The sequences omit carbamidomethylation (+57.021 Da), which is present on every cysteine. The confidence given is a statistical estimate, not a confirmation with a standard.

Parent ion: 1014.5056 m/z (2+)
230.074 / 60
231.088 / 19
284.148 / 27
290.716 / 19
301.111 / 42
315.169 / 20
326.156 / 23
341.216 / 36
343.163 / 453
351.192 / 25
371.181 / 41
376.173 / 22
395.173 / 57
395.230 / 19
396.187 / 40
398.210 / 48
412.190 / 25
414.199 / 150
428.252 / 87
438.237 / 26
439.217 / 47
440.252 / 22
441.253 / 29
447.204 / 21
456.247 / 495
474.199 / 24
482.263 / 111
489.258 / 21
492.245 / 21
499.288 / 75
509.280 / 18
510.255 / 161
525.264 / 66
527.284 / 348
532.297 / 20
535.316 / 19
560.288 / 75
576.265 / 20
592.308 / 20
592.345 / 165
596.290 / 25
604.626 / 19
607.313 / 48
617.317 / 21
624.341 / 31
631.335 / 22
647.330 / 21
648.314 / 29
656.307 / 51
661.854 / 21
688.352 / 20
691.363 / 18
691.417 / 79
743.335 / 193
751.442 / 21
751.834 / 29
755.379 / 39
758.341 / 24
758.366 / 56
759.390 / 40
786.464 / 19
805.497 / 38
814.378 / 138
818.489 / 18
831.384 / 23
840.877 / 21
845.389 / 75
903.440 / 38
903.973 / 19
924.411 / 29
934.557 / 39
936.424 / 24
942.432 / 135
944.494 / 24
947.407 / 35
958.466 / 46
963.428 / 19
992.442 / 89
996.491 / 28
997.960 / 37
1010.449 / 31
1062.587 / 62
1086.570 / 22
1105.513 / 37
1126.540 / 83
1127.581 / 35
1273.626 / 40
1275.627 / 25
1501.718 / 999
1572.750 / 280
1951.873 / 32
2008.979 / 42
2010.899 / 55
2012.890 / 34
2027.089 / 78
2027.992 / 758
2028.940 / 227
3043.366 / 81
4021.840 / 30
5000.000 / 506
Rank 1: DNLLAPMFIAQASMQYSK [very strong, 99%]
Modifications: none
Error: +5.4 ppm
Bonds covered: 12 of 17
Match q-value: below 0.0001
Observed mass: 2026.997 Da
Residues whose order the peaks leave open: D1-N2, I9-A10, Q15-K18
Peak assignments: 1501.718 y13 | 2027.992 prec | 456.247 b4 | 343.163 b3 | 527.284 b5 | 1572.750 y14 | 743.335 y6 | 510.255 b5-NH3 | 814.378 y7 | 942.432 y8 | 428.252 a4 | 1126.540 y10 | 560.288 internal PMFIA | 499.288 a5 | 525.264 y4 | 230.074 b2 | 656.307 y5 | 607.313 b6-NH3 | 439.217 b4-NH3 | 1273.626 y11 | 755.379 b7 | 341.216 internal NLL | 624.341 b6 | 924.411 y8-H2O | 438.237 b4-H2O | 1086.570 b10 | 447.204 internal APMF | 688.352 internal PMFIAQ | 315.169 a3 | 509.280 b5-H2O

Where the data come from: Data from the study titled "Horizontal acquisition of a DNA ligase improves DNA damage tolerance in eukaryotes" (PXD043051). organism=Adineta vaga. Conditions of this sample: material: whole animal soluble protein extract. The sample was digested using trypsin. The data come from timsTOF Pro.